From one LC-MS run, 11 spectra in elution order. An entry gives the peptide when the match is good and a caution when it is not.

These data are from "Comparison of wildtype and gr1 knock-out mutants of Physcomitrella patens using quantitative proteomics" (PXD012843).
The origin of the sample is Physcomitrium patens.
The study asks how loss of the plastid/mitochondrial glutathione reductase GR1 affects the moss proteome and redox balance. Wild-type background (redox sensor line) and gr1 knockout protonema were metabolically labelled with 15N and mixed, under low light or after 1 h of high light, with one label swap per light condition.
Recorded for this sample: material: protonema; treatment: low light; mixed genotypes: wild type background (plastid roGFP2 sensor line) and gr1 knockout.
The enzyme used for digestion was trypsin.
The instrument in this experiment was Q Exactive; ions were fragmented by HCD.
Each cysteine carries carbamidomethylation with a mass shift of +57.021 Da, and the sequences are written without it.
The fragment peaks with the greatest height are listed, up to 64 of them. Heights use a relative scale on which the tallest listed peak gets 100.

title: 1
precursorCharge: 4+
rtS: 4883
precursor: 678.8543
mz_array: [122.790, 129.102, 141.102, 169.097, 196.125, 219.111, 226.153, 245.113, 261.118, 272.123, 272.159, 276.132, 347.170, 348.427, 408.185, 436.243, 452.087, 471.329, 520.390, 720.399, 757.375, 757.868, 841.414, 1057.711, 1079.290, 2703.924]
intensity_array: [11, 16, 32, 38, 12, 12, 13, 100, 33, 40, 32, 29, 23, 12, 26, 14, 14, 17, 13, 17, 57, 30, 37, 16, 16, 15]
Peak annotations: 471.33 is y4+; 436.24 is y8++; 757.38 is y14++; 841.41 is y16++ +PA; 129.10 is y1-H2O+
Best hit: AAPAPKPASAPAPAPESVDDEEAAPVKK as its M+1 isotope (tentative, 60%)

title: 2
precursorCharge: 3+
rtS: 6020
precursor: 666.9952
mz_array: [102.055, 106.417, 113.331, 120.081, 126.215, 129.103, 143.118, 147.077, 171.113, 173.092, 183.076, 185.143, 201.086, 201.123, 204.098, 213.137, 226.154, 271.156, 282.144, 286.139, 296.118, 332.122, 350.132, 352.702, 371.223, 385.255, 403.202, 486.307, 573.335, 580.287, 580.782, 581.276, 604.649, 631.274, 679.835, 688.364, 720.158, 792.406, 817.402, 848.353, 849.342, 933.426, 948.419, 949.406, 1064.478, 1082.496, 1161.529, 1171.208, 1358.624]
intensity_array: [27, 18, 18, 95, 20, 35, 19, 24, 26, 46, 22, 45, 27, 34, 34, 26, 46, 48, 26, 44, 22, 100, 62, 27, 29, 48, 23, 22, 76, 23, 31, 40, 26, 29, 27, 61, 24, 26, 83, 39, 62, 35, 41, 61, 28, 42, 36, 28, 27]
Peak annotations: 385.26 is y3+ +PLR; 486.31 is y4+ +T; 573.34 is y5+ +S; 688.36 is y6+ +D; 817.40 is y7+ +E; 580.78 is y10++ +EDV; 1358.62 is y12+ +PT; 679.84 is y12++; 792.41 is y14++ +PK; 201.09 is b2+ +EA; 1082.50 is b10+; 183.08 is b2-H2O+; 282.14 is b3-H2O+; 1064.48 is b10-H2O+; 102.06 is a1+; 173.09 is a2+; 286.14 is internal-AVD
Best hit: EAVDPKPTEDVEDSTPLR as its M+1 isotope (confident, 99%)

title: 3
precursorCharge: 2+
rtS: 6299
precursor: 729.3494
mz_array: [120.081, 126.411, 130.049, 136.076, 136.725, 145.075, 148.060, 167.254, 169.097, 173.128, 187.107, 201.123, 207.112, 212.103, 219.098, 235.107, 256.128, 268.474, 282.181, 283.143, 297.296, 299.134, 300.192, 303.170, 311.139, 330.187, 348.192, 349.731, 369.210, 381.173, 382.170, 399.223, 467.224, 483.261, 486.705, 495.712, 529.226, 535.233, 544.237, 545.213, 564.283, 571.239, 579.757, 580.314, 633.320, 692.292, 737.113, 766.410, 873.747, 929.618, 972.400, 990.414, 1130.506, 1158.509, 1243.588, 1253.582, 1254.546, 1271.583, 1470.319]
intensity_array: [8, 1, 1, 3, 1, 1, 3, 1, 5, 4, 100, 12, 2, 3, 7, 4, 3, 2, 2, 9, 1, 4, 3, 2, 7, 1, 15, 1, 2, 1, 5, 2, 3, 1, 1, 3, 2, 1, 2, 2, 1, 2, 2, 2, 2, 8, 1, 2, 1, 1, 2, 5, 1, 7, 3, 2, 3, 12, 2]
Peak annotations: 187.11 is y2+ +PA; 300.19 is y3+ +I; 766.41 is y8+; 692.29 is b6+; 990.41 is b9+ +PNS; 495.71 is b9++; 544.24 is b10++ +P; 1158.51 is b11+ +A; 579.76 is b11++; 1271.58 is b12+ +I; 169.10 is y2-H2O+; 282.18 is y3-H2O+; 972.40 is b9-H2O+; 486.71 is b9-H2O++; 535.23 is b10-H2O++; 571.24 is b11-NH3++; 1253.58 is b12-H2O+; 235.11 is a2+; 1130.51 is a11+; 1243.59 is a12+; 212.10 is internal-PN; 256.13 is internal-SPA; 299.13 is internal-PNS; 467.22 is internal-PNSPA; 120.08 is immonium F
Best hit: FDKDDAPNSPAIPA (leaning, 80%)

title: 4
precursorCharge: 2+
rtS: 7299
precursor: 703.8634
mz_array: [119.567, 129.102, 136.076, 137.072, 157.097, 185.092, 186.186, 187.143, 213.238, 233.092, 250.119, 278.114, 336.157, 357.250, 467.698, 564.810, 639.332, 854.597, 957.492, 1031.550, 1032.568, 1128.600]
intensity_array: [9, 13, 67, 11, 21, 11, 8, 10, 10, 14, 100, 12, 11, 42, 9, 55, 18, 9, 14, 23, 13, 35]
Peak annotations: 357.25 is y3+ +PIK; 1031.55 is y11+; 1128.60 is y12+ +P; 564.81 is y12++; 278.11 is b2+ +NY; 129.10 is y1-H2O+; 250.12 is a2+; 157.10 is internal-PS-CO; 185.09 is internal-PS; 136.08 is immonium Y
Best hit: NYPSGGSAAMLPIK as its M+1 isotope (tentative, 40%); NYPSGGSAAMLPLK as its M+1 isotope (doubtful, 15%)
Leucine and isoleucine cannot be told apart here.

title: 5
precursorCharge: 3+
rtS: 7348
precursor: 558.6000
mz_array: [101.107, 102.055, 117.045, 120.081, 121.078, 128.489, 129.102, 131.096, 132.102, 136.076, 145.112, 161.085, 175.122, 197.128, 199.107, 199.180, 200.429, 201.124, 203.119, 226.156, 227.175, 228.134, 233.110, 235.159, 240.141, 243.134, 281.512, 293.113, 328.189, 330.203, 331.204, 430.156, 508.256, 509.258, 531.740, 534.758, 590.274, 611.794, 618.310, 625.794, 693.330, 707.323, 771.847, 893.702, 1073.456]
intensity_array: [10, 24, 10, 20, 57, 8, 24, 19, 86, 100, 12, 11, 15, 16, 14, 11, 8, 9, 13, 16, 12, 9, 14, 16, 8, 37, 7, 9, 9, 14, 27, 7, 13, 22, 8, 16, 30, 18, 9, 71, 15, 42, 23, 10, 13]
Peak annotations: 132.10 is y1+ +L; 226.16 is b2+ +KP; 590.27 is b9++; 625.79 is b10++ +A; 707.32 is b11++ +Y; 771.85 is b12++ +E; 243.13 is y2-H2O+; 101.11 is a1+; 293.11 is internal-YE; 102.06 is immonium E; 120.08 is immonium F; 136.08 is immonium Y
Best hit: KPEDFDRYQAYEL (fairly confident, 85%)

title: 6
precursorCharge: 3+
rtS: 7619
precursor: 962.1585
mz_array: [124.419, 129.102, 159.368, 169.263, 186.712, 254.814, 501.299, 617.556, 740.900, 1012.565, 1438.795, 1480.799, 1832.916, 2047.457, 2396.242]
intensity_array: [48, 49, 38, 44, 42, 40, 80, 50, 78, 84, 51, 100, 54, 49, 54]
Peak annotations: 501.30 is y4+; 1012.57 is y9+; 1480.80 is y14+; 740.90 is y14++; 129.10 is y1-H2O+
Best hit: SKADDAVSDANTNLPNGSLPDVSLPEKK as its M+2 isotope (tentative, 55%)

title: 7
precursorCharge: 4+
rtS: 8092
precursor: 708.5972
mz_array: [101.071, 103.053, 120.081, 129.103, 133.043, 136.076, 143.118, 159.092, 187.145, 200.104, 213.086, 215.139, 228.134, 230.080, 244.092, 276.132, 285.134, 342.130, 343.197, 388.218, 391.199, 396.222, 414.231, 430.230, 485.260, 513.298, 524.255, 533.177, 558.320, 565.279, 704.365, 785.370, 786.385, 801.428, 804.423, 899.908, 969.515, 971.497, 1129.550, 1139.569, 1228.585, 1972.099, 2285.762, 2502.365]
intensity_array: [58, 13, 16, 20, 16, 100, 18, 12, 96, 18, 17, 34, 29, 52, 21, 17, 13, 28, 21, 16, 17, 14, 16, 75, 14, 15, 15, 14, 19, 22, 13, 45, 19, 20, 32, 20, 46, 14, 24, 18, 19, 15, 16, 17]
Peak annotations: 430.23 is y4+; 558.32 is y5+ +K; 801.43 is y7+ +GW; 969.52 is y9+ +PA; 485.26 is y9++; 1129.55 is y10+ +C; 565.28 is y10++; 785.37 is y14++; 899.91 is y16++ +DN; 215.14 is b2+ +TL; 343.20 is b3+ +Q; 414.23 is b4+ +A; 513.30 is b5+ +V; 804.42 is b7+ +QY; 129.10 is y1-H2O+; 396.22 is b4-H2O+; 187.15 is a2+; 200.10 is internal-QA; 213.09 is internal-PD; 228.13 is internal-VQ; 244.09 is internal-QD; 342.13 is internal-PDE; 391.20 is internal-VQY; 101.07 is immonium Q; 133.04 is immonium C(cam); 136.08 is immonium Y; 159.09 is immonium W
Best hit: TLQAVQYVQDNPDEVCPAGWKPGEK as its M+2 isotope (confident, 98%)

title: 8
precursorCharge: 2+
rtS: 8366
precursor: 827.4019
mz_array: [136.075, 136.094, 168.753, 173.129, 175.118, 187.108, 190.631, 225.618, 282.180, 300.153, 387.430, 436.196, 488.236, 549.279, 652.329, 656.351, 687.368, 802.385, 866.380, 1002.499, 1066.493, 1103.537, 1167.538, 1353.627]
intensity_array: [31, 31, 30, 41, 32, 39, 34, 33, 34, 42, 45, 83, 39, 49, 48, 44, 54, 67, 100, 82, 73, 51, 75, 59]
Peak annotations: 175.12 is y1+ +R; 436.20 is y4+ +GGM(+15.99); 549.28 is y5+ +I; 866.38 is y8+ +DMA; 1066.49 is y10+ +TV; 1167.54 is y11+ +T; 1353.63 is y13+ +GE; 187.11 is b2+ +VS; 802.39 is y8-CH4SO+; 1002.50 is y10-CH4SO+; 282.18 is b3-H2O+; 300.15 is internal-LGE
Best hit: VSLGETTVDMAIGGM(+15.99)R as its M+1 isotope (confident, 99%)

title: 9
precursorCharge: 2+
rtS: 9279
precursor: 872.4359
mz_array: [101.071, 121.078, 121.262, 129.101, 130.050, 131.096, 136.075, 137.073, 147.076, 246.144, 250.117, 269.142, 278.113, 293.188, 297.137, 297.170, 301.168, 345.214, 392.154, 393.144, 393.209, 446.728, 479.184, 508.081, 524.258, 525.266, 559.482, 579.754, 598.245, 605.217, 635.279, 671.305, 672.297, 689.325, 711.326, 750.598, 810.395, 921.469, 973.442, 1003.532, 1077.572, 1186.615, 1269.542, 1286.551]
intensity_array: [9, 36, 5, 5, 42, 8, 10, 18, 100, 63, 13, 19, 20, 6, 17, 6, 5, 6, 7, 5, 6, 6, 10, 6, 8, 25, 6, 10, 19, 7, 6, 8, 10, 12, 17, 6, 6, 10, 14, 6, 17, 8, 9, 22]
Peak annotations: 147.08 is y1+ +Q; 246.14 is y2+ +V; 345.21 is y3+ +V; 278.11 is b2+ +NY; 392.15 is b3+ +N; 479.18 is b4+ +S; 689.33 is b6+ +PL; 1286.55 is b12+; 130.05 is y1-NH3+; 671.31 is b6-H2O+; 672.30 is b6-NH3+; 1269.54 is b12-NH3+; 250.12 is a2+; 598.25 is internal-PDADAQ; 101.07 is immonium Q; 136.08 is immonium Y
Best hit: NYNSPLPDADAQIVVQ (confident, 99%)

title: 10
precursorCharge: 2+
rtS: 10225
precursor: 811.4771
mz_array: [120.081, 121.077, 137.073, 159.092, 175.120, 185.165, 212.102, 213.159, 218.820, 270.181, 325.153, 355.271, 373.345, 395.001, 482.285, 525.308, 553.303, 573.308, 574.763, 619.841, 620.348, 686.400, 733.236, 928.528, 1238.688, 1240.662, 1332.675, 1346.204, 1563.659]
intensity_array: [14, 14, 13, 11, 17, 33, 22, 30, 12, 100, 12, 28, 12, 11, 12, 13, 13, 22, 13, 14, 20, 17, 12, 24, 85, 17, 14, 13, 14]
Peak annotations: 175.12 is y1+ +R; 573.31 is y5+; 686.40 is y6+ +I; 928.53 is y8+ +EL; 1238.69 is y11+ +PNV; 619.84 is y11++; 213.16 is b2+ +VL; 270.18 is b3+ +G; 185.17 is a2+; 212.10 is internal-PN; 620.35 is y11++ isotope
Best hit: VLGLPNVELIGINNR as its M+1 isotope (confident, 99%)

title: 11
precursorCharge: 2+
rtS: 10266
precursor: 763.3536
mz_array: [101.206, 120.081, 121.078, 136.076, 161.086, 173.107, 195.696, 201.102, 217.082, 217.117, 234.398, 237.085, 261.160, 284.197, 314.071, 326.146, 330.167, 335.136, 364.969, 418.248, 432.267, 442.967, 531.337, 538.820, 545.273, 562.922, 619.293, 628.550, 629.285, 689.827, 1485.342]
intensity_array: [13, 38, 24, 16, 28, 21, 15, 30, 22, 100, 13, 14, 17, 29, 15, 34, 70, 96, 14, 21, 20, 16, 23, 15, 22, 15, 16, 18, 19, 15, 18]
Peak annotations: 217.12 is y2+ +PT; 629.29 is y6+; 217.08 is b2+ +TD; 330.17 is b3+ +I; 326.15 is internal-PNN; 120.08 is immonium F
Best hit: TDIIFFCSPNNPT (leaning, 70%)